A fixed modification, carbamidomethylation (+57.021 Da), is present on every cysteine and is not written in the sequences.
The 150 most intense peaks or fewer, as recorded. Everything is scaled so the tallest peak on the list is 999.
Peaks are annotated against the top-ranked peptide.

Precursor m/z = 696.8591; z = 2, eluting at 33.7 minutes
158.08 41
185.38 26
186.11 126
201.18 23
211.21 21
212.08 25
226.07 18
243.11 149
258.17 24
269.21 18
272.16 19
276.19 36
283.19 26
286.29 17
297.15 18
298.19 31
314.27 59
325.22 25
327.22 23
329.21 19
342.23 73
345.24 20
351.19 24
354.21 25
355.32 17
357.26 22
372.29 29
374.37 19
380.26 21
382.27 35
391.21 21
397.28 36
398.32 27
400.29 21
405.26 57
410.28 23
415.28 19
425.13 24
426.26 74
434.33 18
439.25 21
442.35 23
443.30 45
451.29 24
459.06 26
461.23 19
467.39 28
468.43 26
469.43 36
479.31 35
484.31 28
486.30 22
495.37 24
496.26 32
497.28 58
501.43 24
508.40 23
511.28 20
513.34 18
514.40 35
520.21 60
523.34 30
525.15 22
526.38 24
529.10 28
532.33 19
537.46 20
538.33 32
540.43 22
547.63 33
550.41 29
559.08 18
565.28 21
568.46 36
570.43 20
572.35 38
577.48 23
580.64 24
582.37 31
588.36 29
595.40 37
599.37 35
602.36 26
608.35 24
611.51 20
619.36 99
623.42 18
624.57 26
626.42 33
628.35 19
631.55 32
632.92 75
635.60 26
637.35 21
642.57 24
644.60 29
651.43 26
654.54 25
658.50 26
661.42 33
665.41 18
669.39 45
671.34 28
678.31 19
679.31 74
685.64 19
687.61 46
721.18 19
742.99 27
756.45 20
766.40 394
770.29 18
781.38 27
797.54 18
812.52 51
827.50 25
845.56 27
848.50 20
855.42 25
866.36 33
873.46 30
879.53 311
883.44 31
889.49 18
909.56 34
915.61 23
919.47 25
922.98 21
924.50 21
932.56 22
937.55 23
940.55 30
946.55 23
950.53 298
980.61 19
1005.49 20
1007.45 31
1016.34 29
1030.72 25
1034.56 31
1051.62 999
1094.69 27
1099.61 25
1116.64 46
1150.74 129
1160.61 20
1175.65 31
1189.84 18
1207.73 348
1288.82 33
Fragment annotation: 186.11 b2, 243.11 b3, 258.17 y2-H2O, 276.19 y2, 314.27 a4, 325.22 b4-NH3, 342.23 b4, 405.26 y3, 426.26 b5-NH3, 443.30 b5, 496.26 b6-H2O, 497.28 b6-NH3, 514.40 b6, 520.21 y4, 602.36 y5-NH3, 619.36 y5, 766.40 y6, 873.46 b9, 879.53 y7, 932.56 y8-H2O, 950.53 y8, 1034.56 y9-NH3, 1051.62 y9, 1099.61 b11-H2O, 1150.74 y10, 1207.73 y11
Suggested sequence: NAGVTAIFVDETR
Chance of being right: 99%
Modifications: none
Molecular formula: C60H97N17O21
Calculated monoisotopic mass: 1391.7045 Da
Error: -0.6 ppm
Intensity explained: 52%
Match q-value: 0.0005
Measured neutral mass: 1391.704 Da
Residues whose order the peaks leave open: N1-A2, T12-R13

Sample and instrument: Recorded for this sample: run type: fraction series; organism: Candidatus Nanohaloarchaeum antarcticus with Halorubrum lacusprofundi (enrichment co-culture); material: cells (whole cell protein extract); extract: SDS-PAGE gel slice, in-gel trypsin digest; fraction: gel slice 175-315 kDa. Proteins were digested with trypsin. The instrument was Orbitrap Fusion Lumos. MS2 resolution: low (0.5 m/z tolerance).